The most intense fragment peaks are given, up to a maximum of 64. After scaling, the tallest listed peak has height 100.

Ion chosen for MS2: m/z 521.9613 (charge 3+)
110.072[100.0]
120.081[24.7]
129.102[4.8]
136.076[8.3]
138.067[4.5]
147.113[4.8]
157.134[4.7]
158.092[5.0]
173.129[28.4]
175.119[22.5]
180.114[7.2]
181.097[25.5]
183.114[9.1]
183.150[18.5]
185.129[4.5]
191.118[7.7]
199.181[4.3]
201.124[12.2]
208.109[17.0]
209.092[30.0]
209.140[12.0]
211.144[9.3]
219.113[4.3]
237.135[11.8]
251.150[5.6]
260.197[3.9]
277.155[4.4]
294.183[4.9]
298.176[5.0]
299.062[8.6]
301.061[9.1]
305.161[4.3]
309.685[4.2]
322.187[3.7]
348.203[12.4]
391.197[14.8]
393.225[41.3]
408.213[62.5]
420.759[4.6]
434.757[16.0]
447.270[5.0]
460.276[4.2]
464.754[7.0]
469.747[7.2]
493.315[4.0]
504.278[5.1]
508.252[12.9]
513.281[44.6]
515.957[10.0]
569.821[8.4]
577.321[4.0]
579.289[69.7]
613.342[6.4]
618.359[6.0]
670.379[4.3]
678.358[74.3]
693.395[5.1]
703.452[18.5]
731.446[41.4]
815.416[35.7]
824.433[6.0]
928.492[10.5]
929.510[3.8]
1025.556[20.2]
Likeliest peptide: QPLSLPLHVADAFR
Certainty: secure
Mass error: +3.3 ppm
Explained intensity: 82%
Bond coverage: 11 of 13
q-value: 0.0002
Measured neutral mass: 1562.862 Da
Residues the ladder does not order: Q1-L3
Identified fragments:
110.072[100.0] immonium H
120.081[24.7] immonium F
129.102[4.8] unknown
136.076[8.3] unknown
138.067[4.5] unknown
147.113[4.8] unknown
157.134[4.7] unknown
158.092[5.0] y1-NH3+
173.129[28.4] internal LS-CO
175.119[22.5] y1+
180.114[7.2] unknown
181.097[25.5] unknown
183.114[9.1] internal LS-H2O
183.150[18.5] internal PL-CO
185.129[4.5] unknown
191.118[7.7] internal AF-CO
199.181[4.3] unknown
201.124[12.2] internal LS
208.109[17.0] b2-H2O+
209.092[30.0] b2-NH3+
209.140[12.0] internal HV-CO
211.144[9.3] internal PL
219.113[4.3] internal AF
237.135[11.8] internal HV
251.150[5.6] internal LH
260.197[3.9] unknown
277.155[4.4] unknown
294.183[4.9] unknown
298.176[5.0] internal PLS
299.062[8.6] unknown
301.061[9.1] unknown
305.161[4.3] y2-NH3+
309.685[4.2] unknown
322.187[3.7] y2+
348.203[12.4] internal PLH
391.197[14.8] unknown
393.225[41.3] y3+
408.213[62.5] y7++
420.759[4.6] unknown
434.757[16.0] b8-H2O++
447.270[5.0] internal PLHV
460.276[4.2] unknown
464.754[7.0] y8++
469.747[7.2] unknown
493.315[4.0] unknown
504.278[5.1] y9-H2O++
508.252[12.9] y4+
513.281[44.6] y9++
515.957[10.0] p-H2O+++
569.821[8.4] y10++
577.321[4.0] b11-H2O++
579.289[69.7] y5+
613.342[6.4] y11++
618.359[6.0] b6-H2O+
670.379[4.3] unknown
678.358[74.3] y6+
693.395[5.1] unknown
703.452[18.5] unknown
731.446[41.4] b7-H2O+
815.416[35.7] y7+
824.433[6.0] unknown
928.492[10.5] y8+
929.510[3.8] unknown
1025.556[20.2] y9+

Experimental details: The peptides come from proteins digested with trypsin. The instrument in this experiment was Q Exactive.